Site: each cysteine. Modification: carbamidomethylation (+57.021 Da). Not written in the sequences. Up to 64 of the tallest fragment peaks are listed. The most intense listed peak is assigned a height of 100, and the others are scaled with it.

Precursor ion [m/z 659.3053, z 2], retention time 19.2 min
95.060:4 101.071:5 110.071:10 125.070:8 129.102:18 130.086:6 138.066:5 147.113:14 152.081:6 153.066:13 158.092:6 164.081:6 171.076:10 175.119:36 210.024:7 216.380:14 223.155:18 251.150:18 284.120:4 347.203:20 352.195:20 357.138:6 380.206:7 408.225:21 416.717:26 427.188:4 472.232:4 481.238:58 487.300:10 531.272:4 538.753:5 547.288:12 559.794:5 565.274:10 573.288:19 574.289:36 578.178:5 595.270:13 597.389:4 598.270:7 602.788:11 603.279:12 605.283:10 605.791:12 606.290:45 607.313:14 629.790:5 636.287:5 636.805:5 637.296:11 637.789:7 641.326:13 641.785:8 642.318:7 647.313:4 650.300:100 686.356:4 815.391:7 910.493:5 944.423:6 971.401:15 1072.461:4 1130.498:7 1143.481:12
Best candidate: (ac)-AGADEERAETAR 75%; else other 25%
Explained peaks:
- 175.119: y1
- 347.203: y3
- 547.288: y5
- 352.195: y6^2
- 416.717: y7^2
- 481.238: y8^2
- 538.753: y9^2
- 602.788: y11^2
- 171.076: b2
- 357.138: b4
- 971.401: b9
- 1072.461: b10
- 1143.481: b11
- 158.092: y1-NH3
- 686.356: y6-NH3
- 815.391: y7-NH3
- 472.232: y8-H2O^2
- 1130.498: y10-NH3
- 565.274: y10-H2O^2
- 153.066: b2-H2O
- 650.300: p-H2O^2

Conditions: Source organism: Mus musculus. Experimental condition: strain: C57BL/6; material: jejunum enterocytes. Peptides were generated by digestion with trypsin. Ions fragmented via HCD.